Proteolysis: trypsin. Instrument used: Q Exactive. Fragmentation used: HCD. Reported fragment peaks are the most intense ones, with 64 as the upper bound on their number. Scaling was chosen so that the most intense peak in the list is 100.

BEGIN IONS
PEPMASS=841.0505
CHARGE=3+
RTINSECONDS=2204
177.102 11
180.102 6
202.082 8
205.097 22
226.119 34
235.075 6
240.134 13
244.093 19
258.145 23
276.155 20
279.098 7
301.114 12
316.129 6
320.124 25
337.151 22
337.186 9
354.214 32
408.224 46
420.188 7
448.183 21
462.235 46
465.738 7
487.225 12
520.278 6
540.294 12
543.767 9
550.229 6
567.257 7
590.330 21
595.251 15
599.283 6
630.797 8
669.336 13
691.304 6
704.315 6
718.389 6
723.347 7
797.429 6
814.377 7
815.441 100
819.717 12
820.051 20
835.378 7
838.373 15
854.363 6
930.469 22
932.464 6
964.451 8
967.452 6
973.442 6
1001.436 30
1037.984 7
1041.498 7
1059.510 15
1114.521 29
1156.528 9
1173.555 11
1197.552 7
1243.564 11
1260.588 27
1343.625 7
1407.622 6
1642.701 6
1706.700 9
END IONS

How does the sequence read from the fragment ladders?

The precursor is at m/z 841.0505, its charge is 3+, and its neutral mass is 2520.130 Da.

Beginning at water plus a proton (19.018), read the y ions from the C-terminus:
y2 276.155: +257.137 = perhaps E + K, or R + T (order unknown)
y3 462.235: +186.080 = W
y4 590.330: +128.095 = K
y5 718.389: +128.059 = Q
y6 815.441: +97.052 = P
y7 930.469: +115.028 = D
y8 1059.510: +129.041 = E
y9 1173.555: +114.045 = N
y10 1260.588: +87.033 = S
y11 1407.622: +147.034 = M(+15.99)
From the last y ion up to MH+: 1113.51 = a gap, left open

b series, reading in from the N-terminus, initial value a proton (1.007):
b2 205.097: +204.090 = perhaps F + G (order unknown)
b3 320.124: +115.027 = D
b4 448.183: +128.059 = Q
b5 595.251: +147.068 = F
b6 723.347: +128.096 = K
b7 838.373: +115.026 = D
b8 1001.436: +163.063 = Y
b9 1114.521: +113.085 = L/I
b(n) 1706.700: +592.179 = a gap, left open

These steps get as far as <204.090>DQFKDYLM[+15.9949]SNEDPQKW<257.137>, leaving the gaps open. Leu and Ile weigh the same, so both are written L.

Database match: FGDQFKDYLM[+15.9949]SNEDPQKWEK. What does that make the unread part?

- FG: calculated 204.090, observed 204.090
- EK: calculated 257.138, observed 257.137
Peptide mass: 2520.127 Da (calculated).

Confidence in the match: very strong
Peaks accounted for: 276.155 y2 | 462.235 y3 | 590.330 y4 | 718.389 y5 | 815.441 y6 | 408.224 y6^2 | 930.469 y7 | 465.738 y7^2 | 1059.510 y8 | 1173.555 y9 | 1260.588 y10 | 630.797 y10^2 | 1407.622 y11 | 704.315 y11^2 | 205.097 b2 | 320.124 b3 | 448.183 b4 | 595.251 b5 | 723.347 b6 | 838.373 b7 | 1001.436 b8 | 1114.521 b9 | 1706.700 b14 | 258.145 y2-18 | 797.429 y6-18 | 1041.498 y8-18 | 1156.528 y9-17 | 1343.625 y11-64 | 1197.552 b10-64 | 1642.701 b14-64 | 177.102 a2 | 420.188 a4 | 567.257 a5 | 973.442 a8 | 819.717 precursor-64^3 | 835.378 precursor-17^3 | 202.082 int SN | 226.119 int PQ | 235.075 int M[+15.9949]S | 244.093 int DQ | 279.098 int DY | 301.114 int GDQ | 316.129 int WE | 354.214 int PQK | 520.278 int KDYL | 540.294 int PQKW | 669.336 int PQKWE | 820.051 precursor-64^3 M+1